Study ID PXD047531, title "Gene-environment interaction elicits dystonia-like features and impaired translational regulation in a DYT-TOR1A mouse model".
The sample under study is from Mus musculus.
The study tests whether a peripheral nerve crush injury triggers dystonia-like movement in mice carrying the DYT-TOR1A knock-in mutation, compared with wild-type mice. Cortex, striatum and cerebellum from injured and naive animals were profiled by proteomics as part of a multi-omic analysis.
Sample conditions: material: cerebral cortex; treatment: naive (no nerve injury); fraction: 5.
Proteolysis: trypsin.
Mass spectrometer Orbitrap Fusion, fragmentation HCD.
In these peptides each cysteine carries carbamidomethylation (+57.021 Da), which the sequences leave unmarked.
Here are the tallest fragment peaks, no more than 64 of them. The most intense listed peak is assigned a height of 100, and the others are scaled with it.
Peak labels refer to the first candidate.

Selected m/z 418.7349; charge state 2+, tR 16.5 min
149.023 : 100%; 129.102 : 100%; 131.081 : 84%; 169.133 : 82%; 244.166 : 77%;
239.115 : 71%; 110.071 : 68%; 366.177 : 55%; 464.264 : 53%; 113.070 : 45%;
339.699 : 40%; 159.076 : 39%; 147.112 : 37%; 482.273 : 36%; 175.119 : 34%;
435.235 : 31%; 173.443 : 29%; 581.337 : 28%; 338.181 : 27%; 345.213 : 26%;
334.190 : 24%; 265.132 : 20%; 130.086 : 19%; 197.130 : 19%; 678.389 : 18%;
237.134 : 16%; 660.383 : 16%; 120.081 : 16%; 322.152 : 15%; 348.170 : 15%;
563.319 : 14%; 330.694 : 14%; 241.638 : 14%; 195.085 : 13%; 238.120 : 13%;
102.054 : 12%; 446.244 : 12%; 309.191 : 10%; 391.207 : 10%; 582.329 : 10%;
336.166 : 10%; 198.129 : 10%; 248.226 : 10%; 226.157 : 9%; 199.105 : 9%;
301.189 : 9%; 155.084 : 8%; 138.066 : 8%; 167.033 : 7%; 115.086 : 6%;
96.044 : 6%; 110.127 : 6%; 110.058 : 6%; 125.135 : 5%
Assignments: 147.112: y1 +K; 244.166: y2 +P; 345.213: y3 +T; 482.273: y4 +H; 241.638: y4 2+; 581.337: y5 +V; 678.389: y6 +P; 339.699: y6 2+; 159.076: b2 +GT; 129.102: y1-H2O; 130.086: y1-NH3; 464.264: y4-H2O; 660.383: y6-H2O; 330.694: y6-H2O 2+; 238.120: b3-H2O; 131.081: a2; 336.166: internal-HTP; 338.181: internal-VHT; 435.235: internal-TPVH; 110.071: H immonium
Best match: GTPVHTPK (99%)
Mass error: +0.1 ppm; Protein match: Serine/threonine-protein kinase BRSK2 (Brsk2, Q69Z98); Location: 447-454; Organism: Mus musculus; Order not shown by the fragments: G1-T2